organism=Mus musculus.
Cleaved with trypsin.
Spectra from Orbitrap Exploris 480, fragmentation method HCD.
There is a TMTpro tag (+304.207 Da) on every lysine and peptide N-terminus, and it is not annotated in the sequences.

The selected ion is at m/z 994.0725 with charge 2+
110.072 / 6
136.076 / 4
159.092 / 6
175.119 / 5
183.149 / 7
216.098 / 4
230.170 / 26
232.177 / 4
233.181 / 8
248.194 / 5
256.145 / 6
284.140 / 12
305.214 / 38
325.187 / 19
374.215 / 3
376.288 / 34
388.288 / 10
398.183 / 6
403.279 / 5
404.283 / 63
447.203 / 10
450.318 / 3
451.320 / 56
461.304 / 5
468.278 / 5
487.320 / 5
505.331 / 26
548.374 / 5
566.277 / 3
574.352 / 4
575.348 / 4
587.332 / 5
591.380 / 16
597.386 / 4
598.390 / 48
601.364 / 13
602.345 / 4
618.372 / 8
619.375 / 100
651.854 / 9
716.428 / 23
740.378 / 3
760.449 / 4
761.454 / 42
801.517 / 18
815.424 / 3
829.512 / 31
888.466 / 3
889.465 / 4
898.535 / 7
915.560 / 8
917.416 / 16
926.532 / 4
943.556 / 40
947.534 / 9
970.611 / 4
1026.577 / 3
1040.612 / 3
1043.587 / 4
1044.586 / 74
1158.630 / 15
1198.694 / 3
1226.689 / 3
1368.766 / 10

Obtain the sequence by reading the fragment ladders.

The precursor is at m/z 994.0725, its charge is 2+, and its neutral mass is 1986.130 Da.

Stepping through the y ions from the C-terminus, beginning from water plus a proton (19.018):
y1 451.320: +432.302 = K(+304.21)
y2 598.390: +147.070 = F
y3 761.454: +163.064 = Y
y4 947.534: +186.080 = W
y5 1044.586: +97.052 = P
y6 1158.630: +114.044 = N
y8 1368.766: +210.136 = a mass that would fit L/I + P
From the last y ion to the whole peptide (MH+): 618.37 = residues not identified by this step

b-ion series, N-terminus onward, starting at 1.007 (a proton):
b1 404.283: +403.276 = V with the terminal +304.21
b2 505.331: +101.048 = T
b3 619.375: +114.044 = N
b4 716.428: +97.053 = P
b5 829.512: +113.084 = L/I
b6 943.556: +114.044 = N
b7 1040.612: +97.056 = P
b8 1226.689: +186.077 = W
Last b -> MH+ - H2O (whole peptide): 742.44 = residues not identified by this step

The matched peptide reads VTNPINPWYFK and has a calculated mass of 1986.122 Da. Caveat: nothing in these steps tells L from I.

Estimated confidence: very high, 99%
Peaks accounted for:
136.076: imm Y
159.092: imm W
216.098: internal TN
256.145: internal PW-CO
284.140: internal PW
305.214: intact tag
325.187: internal NPI
376.288: a1
398.183: internal NPW
404.283: b1
447.203: internal PWY
451.320: y1
487.320: b2-H2O
505.331: b2
591.380: a3
598.390: y2
601.364: b3-H2O
602.345: b3-NH3
619.375: b3
716.428: b4
761.454: y3
801.517: a5
829.512: b5
915.560: a6
926.532: b6-NH3
943.556: b6
947.534: y4
1040.612: b7
1044.586: y5
1158.630: y6
1198.694: a8
1226.689: b8
1368.766: y8